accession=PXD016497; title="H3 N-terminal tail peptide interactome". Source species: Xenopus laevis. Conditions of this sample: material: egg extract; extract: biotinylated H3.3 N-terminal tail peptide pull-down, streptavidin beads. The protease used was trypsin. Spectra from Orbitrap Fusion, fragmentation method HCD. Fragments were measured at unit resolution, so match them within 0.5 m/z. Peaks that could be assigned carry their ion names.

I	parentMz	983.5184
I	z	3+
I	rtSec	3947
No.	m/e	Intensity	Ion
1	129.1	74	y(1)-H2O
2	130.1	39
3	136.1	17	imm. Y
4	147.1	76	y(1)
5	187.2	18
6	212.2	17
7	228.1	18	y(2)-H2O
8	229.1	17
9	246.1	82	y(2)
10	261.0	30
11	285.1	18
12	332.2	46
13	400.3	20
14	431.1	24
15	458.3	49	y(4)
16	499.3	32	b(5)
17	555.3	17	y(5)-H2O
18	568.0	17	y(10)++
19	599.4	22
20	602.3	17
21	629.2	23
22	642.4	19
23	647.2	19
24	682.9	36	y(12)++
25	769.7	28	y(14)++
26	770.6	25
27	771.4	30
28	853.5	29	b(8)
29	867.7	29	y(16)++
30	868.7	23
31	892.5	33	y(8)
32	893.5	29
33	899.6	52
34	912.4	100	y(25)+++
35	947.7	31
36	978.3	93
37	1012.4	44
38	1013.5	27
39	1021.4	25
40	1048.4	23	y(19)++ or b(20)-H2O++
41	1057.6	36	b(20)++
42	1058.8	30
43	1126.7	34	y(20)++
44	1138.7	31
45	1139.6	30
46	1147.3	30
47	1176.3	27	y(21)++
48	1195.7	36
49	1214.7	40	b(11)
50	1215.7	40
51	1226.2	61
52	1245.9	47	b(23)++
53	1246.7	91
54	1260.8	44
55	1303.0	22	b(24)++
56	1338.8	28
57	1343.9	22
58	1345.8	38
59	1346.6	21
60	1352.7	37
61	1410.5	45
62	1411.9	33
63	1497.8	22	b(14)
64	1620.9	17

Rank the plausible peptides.
VDGNLVVRPYTPVSSDDNKGYVDLVVK - secure

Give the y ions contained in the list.
y1, y2, y4, y8, y10, y12, y14, y16, y20, y21 and y25.